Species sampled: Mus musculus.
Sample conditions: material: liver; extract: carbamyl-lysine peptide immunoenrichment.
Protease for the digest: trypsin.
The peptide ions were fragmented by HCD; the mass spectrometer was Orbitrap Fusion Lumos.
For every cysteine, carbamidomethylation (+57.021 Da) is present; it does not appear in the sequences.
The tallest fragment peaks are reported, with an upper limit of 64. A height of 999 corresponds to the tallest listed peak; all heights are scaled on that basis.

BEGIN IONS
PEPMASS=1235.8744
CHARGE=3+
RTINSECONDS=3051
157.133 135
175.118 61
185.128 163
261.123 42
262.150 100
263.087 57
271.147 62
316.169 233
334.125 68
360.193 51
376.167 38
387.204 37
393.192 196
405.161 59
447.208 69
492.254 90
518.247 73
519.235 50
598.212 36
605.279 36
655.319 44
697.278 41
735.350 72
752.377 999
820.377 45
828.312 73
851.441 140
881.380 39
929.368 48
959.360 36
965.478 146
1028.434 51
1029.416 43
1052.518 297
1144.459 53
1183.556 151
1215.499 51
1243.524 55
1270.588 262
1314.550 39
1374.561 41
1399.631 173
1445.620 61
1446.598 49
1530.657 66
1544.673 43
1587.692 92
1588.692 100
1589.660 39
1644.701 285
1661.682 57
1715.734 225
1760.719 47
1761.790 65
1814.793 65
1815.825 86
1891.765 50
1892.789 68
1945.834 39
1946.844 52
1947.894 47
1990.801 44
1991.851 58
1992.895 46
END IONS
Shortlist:
* AIMMASQSLMCGHQDVMVAGGMESMSNVPYVMSR (prob. 99%)
Modified residues: only the fixed ones
Monoisotopic mass: 3704.6080 Da
Precursor error: -1.8 ppm
Share of listed intensity explained: 77%
Backbone bonds with an ion: 25 of 33
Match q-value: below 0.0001
Protein match: Acetyl-CoA acetyltransferase, mitochondrial (Acat1, Q8QZT1)
Residues: 129-162
Protein's organism: Mus musculus
Stretches of unproven order: A1-I2, Q7-S8, L9-D15
Fragment ions: 175.118 [y1], 262.150 [y2], 393.192 [y3], 492.254 [y4], 655.319 [y5], 752.377 [y6], 851.441 [y7], 965.478 [y8], 1052.518 [y9], 1183.556 [y10], 1270.588 [y11], 1399.631 [y12], 1530.657 [y13], 1587.692 [y14], 1644.701 [y15], 1715.734 [y16], 1814.793 [y17], 1945.834 [y18], 185.128 [b2], 316.169 [b3], 447.208 [b4], 518.247 [b5], 605.279 [b6], 820.377 [b8], 1661.682 [b15], 1891.765 [b17], 376.167 [y3-NH3], 735.350 [y6-NH3], 157.133 [a2], 261.123 [internal-PY], 263.087 [internal-MM], 334.125 [internal-MMA], 360.193 [internal-VPY], 405.161 [internal-LMC], 1588.692 [y14 M+1], 1946.844 [y18 M+1]